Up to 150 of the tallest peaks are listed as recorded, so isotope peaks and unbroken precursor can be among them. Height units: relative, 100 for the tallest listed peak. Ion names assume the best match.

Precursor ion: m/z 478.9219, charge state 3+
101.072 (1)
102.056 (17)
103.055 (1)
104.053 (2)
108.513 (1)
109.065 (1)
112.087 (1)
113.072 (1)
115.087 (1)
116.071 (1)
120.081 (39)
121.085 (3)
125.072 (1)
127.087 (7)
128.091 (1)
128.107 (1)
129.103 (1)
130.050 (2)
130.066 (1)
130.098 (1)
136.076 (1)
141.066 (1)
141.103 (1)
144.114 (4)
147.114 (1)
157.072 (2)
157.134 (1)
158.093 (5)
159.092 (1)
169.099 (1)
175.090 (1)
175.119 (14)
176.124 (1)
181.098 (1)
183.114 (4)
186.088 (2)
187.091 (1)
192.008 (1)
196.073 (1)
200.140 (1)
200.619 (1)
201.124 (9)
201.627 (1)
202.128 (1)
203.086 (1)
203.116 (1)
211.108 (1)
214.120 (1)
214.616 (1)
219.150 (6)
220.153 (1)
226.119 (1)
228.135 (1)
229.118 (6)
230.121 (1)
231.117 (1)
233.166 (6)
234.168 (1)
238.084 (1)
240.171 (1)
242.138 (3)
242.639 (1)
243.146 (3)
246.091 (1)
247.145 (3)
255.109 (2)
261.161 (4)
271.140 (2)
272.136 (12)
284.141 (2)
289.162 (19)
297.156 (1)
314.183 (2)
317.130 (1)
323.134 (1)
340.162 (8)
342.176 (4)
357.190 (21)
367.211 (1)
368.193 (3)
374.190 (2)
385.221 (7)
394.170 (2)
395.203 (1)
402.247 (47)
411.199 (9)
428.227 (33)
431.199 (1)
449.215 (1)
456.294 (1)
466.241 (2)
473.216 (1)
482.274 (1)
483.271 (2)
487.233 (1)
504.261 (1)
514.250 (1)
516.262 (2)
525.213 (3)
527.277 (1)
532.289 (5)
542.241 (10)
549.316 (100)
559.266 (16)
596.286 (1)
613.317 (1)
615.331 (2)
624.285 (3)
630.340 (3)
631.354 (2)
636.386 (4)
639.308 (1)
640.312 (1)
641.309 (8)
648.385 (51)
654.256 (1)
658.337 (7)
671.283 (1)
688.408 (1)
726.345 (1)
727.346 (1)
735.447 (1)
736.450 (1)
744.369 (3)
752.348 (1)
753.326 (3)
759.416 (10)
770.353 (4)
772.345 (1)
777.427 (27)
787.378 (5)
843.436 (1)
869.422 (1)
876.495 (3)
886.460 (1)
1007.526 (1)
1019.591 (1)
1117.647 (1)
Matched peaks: 175.119 y(1) +R, 289.162 y(2) +N, 402.247 y(3) +L, 549.316 y(4) +F, 648.385 y(5) +V, 777.427 y(6) +E, 876.495 y(7) +V, 186.088 b(2) +NA, 357.190 b(3) +K(carb), 428.227 b(4) +A, 214.616 b(4) 2+, 559.266 b(5) +M, 658.337 b(6) +V, 787.378 b(7) +E, 272.136 y(2)-NH3, 385.221 y(3)-NH3, 532.289 y(4)-NH3, 631.354 y(5)-NH3, 759.416 y(6)-H2O, 340.162 b(3)-NH3, 411.199 b(4)-NH3, 542.241 b(5)-NH3, 641.309 b(6)-NH3, 770.353 b(7)-NH3, 869.422 b(8)-NH3, 158.093 a(2), 630.340 a(6), 175.090 int(AM-CO), 200.140 int(LN-CO), 201.124 int(VE-CO), 203.086 int(AM), 211.108 int(VE-H2O), 219.150 int(VF-CO), 228.135 int(LN), 229.118 int(VE), 231.117 int(MV), 233.166 int(FL-CO), 243.146 int(AK(carb)), 247.145 int(VF), 261.161 int(FL), 314.183 int(AK(carb)A), 431.199 int(AMVE), 102.056 imm(E), 104.053 imm(M), 112.087 imm(R-NH3), 120.081 imm(F), 121.085 imm(F) isotope, 176.124 y(1) isotope, 187.091 b(2) isotope, 202.128 int(VE-CO) isotope, 220.153 int(VF-CO) isotope, 230.121 int(VE) isotope, 234.168 int(FL-CO) isotope
Best candidate: NAK(carb)AMVEVFLNR (85%)
Molecular formula: C62H103N19O18S | Monoisotopic mass: 1433.7449 Da | Precursor error: -0.7 ppm | Intensity explained: 84% | Bonds covered: 10 of 11 | Neutral mass: 1433.744 Da

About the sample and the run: Sample: Enterobacter cloacae. Recorded for this sample: strain: ATCC 23355; material: cell lysate; extract: streptavidin enrichment of click-labelled proteins. Digestion of the proteins employed trypsin. Instrument used: Q Exactive Plus. Where isotope peaks gave a fragment's charge, it was converted to its singly charged m/z.